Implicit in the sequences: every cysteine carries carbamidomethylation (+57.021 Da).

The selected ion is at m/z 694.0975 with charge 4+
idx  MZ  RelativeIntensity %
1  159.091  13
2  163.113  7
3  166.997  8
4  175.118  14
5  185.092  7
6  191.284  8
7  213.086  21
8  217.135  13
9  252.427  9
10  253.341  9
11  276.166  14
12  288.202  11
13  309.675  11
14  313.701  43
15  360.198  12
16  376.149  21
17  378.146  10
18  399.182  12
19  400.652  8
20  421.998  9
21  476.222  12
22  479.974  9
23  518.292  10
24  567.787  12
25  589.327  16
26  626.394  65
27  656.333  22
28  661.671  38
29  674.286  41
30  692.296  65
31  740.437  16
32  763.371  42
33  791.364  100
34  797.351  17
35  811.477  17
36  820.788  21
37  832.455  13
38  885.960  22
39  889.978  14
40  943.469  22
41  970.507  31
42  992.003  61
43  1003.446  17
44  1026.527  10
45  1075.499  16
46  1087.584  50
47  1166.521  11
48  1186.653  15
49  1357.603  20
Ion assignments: 175.118 -> y1 +R, 288.202 -> y2 +I, 626.394 -> y5 +PQI, 313.701 -> y5^2, 740.437 -> y6 +N, 811.477 -> y7 +A, 1087.584 -> y9 +FE, 1186.653 -> y10 +V, 885.960 -> y15^2, 943.469 -> y16^2 +D, 992.003 -> y17^2 +P, 661.671 -> y17^3, 476.222 -> b4, 692.296 -> b6 +ES, 791.364 -> b7 +V, 1003.446 -> b9 +PD, 674.286 -> b6-H2O, 763.371 -> a7, 185.092 -> int(PD-CO), 213.086 -> int(PD), 376.149 -> int(PDY)
Sequence: GRFDESVPDYVGQHVFEANPQIIR (99%)
Chemical formula: C124H185N35O38; Theoretical neutral mass: 2772.3620 Da; Explained intensity: 66%; Bond coverage: 12 of 23; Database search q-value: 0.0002; Protein match: Isoleucine--tRNA ligase (ileS, A0QX46); Residues: 355-378; Organism: Mycolicibacterium smegmatis; Observed mass: 2772.361 Da

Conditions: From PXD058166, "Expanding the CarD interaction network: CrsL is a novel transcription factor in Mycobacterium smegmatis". The biological material was derived from Mycolicibacterium smegmatis. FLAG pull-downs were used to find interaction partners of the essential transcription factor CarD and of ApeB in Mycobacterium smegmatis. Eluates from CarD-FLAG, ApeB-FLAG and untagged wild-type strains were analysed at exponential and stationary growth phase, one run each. Sample conditions: material: cells; genotype: CarD-FLAG; treatment: anhydrotetracycline induction; dose: 1 ng/mL anhydrotetracycline; time: exponential phase (6 h); medium: Middlebrook 7H9 with 0.2% glycerol and 0.05% Tween 80; extract: anti-FLAG immunoprecipitation eluate. The proteins had been digested by trypsin. MS instrument: Orbitrap Fusion Lumos | fragmentation: HCD.